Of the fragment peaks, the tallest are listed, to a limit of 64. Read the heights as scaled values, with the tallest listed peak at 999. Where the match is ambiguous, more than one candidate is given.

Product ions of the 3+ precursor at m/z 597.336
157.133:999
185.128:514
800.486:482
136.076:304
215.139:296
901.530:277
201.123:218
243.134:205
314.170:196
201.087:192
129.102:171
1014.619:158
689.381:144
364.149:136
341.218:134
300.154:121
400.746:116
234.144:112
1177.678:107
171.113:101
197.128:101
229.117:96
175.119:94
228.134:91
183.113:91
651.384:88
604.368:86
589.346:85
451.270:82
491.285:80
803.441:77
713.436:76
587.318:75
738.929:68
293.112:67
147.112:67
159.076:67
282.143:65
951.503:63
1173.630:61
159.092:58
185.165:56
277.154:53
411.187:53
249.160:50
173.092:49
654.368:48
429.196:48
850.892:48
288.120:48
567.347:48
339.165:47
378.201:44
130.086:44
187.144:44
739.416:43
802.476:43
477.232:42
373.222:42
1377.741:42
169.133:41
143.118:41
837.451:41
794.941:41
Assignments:
mz,ion
129.102,y1-H2O
130.086,y1-NH3
136.076,Y immonium
143.118,int(VA-CO)
147.112,y1
157.133,a2
169.133,int(PV-CO)
171.113,int(VA)
173.092,y3-H2O 2+
185.128,b2
187.144,int(LT-CO)
197.128,int(PV)
201.087,int(AE)
201.123,int(EV-CO)
215.139,int(LT)
229.117,int(EV)
234.144,y2
243.134,int(LE)
249.160,int(YL-CO)
277.154,int(YL)
282.143,int(EVA-H2O)
293.112,int(EY)
300.154,int(EVA)
314.170,b3
364.149,int(AEY)
378.201,int(YLT)
400.746,y7 2+
429.196,int(EVAE)
451.270,y8 2+
477.232,int(AEYL)
491.285,y4
567.347,int(PVLKE)
589.346,y10 2+
604.368,y5
689.381,y12 2+
738.929,y13 2+
800.486,y7
803.441,y14 2+
901.530,y8
1014.619,y9
1177.678,y10
1377.741,y12
Suggested sequence: ALEVAEYLTPVLKESK
Match confidence: 99%
Modified residues: none
Protein: Ubiquitin-like-conjugating enzyme ATG3 (ATG3, Q9NT62)
Position in protein: 12-27
Organism: Homo sapiens
Residues whose order the peaks leave open: A1-L2, A5-E6, P10-V11, K13-E14

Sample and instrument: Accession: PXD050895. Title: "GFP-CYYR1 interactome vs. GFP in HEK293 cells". The sample material stems from Homo sapiens. Sample conditions: strain: HEK293; material: cell lysate; extract: GFP-Trap affinity pull-down. Digestion: trypsin. Fragment spectra were generated by HCD and measured on Q Exactive HF-X.